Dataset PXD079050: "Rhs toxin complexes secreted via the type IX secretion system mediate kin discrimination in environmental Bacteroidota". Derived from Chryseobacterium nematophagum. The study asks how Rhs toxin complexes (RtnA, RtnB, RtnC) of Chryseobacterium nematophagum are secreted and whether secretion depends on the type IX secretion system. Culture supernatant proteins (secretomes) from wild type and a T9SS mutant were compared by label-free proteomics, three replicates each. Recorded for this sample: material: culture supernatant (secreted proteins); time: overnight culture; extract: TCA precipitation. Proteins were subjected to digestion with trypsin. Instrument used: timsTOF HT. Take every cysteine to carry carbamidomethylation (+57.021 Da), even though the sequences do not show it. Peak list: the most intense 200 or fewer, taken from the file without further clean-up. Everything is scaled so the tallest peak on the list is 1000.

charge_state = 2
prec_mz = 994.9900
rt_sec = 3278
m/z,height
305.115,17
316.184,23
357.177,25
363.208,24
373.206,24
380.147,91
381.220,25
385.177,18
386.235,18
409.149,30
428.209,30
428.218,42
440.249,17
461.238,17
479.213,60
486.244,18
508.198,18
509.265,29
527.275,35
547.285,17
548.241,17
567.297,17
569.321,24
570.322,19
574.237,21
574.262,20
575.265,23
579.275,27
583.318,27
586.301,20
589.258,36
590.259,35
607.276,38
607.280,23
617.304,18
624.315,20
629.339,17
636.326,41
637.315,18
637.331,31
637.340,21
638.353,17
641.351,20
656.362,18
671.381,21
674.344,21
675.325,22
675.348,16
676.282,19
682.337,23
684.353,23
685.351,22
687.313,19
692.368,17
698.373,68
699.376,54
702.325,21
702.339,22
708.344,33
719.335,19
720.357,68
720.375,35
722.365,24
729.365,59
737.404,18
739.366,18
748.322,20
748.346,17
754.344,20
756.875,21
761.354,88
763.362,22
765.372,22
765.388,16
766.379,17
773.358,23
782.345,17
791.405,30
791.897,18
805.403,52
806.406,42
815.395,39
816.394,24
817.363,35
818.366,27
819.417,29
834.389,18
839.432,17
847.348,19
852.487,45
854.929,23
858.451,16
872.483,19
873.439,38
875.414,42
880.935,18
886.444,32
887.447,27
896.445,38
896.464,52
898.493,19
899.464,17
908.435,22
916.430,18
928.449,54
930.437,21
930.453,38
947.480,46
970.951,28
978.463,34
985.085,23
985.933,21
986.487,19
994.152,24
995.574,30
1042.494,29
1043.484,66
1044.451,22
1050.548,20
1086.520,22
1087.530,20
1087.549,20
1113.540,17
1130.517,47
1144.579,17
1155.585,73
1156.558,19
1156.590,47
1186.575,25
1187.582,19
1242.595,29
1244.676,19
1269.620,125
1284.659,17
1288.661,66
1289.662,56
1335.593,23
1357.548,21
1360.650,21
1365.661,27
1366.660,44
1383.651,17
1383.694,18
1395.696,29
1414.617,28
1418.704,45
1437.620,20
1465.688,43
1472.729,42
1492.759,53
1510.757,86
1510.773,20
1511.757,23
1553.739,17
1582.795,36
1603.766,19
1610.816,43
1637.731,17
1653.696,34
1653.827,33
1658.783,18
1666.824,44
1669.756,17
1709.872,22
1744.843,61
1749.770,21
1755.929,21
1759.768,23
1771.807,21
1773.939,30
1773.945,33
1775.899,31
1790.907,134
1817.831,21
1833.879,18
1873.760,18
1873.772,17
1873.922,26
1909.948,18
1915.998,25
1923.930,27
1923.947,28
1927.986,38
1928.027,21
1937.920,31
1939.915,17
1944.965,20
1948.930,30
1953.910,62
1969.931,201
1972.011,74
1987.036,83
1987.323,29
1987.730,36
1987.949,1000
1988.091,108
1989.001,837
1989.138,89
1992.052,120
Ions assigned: 381.220 y3 +FSK | 509.265 y4 +Q | 637.340 y5 +Q | 765.388 y6 +Q | 928.449 y7 +Y | 1042.494 y8 +N | 1155.585 y9 +L | 1269.620 y10 +N | 1510.757 y12 +QL | 380.147 b3 +TDY | 479.213 b4 +V | 607.276 b5 +Q | 720.357 b6 +L | 834.389 b7 +N | 947.480 b8 +L | 363.208 y3-H2O | 1365.661 y11-NH3 | 1492.759 y12-H2O | 589.258 b5-H2O | 702.339 b6-H2O | 817.363 b7-NH3 | 930.453 b8-NH3 | 579.275 a5 | 806.406 a7 | 986.487 prec-NH3^2 | 818.366 b7-NH3 M+1 | 1156.590 y9 M+1 | 1366.660 y11-NH3 M+1 | 1511.757 y12 M+1
Call: TDYVQLNLNYQQQFSK
Reliability: 99%
Runners-up: none in contention
Formula: C89H133N23O29
Calculated monoisotopic mass: 1987.9640 Da
Bonds covered: 11 of 15
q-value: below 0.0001
Residues whose order the peaks leave open: T1-Y3, F14-K16